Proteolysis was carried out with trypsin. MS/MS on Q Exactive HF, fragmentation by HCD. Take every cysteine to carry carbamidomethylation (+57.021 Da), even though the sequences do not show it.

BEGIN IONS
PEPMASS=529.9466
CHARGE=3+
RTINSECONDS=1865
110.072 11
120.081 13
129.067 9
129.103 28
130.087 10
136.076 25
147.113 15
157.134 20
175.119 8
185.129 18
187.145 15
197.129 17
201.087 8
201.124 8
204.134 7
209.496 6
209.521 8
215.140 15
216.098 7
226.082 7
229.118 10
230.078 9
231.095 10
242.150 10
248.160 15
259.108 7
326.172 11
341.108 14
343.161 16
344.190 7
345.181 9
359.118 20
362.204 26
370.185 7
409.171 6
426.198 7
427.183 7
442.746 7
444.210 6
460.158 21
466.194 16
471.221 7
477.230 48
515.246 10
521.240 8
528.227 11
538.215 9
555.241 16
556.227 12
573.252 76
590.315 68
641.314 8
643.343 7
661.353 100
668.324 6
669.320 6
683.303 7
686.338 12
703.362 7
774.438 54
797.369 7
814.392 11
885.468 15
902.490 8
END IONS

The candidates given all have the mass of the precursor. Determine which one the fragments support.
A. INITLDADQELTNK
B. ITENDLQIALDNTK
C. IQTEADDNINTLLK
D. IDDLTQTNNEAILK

B fits best.

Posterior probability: 0.99
Fragment matches: y1-18 = 129.103, y1-17 = 130.087, y1 = 147.113, internal-IA-28 = 157.134, internal-IA = 185.129, a2 = 187.145, b2-18 = 197.129, internal-DL-28 = 201.124, b2 = 215.140, internal-NT = 216.098, internal-DL = 229.118, internal-ND = 230.078, internal-LQ = 242.150, y2 = 248.160, b3-18 = 326.172, internal-END-18 = 341.108, internal-NDL = 343.161, y3-18 = 344.190, y3-17 = 345.181, internal-END = 359.118, y3 = 362.204, y8-18^2 = 442.746, internal-LDNT = 444.210, internal-NDLQ = 471.221, y4 = 477.230, b5-18 = 555.241, b5-17 = 556.227, b5 = 573.252, y5 = 590.315, y6-18 = 643.343, y6 = 661.353, b6-18 = 668.324, b6 = 686.338, y7 = 774.438, b7-17 = 797.369, b7 = 814.392, y8-17 = 885.468, y8 = 902.490